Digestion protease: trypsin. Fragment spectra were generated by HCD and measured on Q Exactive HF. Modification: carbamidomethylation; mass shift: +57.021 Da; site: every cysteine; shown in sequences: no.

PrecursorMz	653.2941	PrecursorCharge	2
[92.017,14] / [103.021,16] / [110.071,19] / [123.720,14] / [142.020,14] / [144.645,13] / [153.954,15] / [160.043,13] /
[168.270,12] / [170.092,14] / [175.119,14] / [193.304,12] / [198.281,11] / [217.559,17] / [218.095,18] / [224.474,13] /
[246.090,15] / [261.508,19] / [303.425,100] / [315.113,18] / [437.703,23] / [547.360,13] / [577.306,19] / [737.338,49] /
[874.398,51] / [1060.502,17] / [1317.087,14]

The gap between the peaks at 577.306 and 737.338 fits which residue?
The step is 160.032; cysteine (C) with carbamidomethylation has residue mass 160.031 and matches it.

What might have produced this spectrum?
NMSVHCSPAFR 99%

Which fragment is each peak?
- 110.071: imm(H)
- 175.119: y1+
- 218.095: a2+
- 246.090: b2+
- 315.113: b3-H2O+
- 437.703: y7++
- 577.306: y5+
- 737.338: y6+
- 874.398: y7+
- 1060.502: y9+

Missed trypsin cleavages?
No missed cleavages.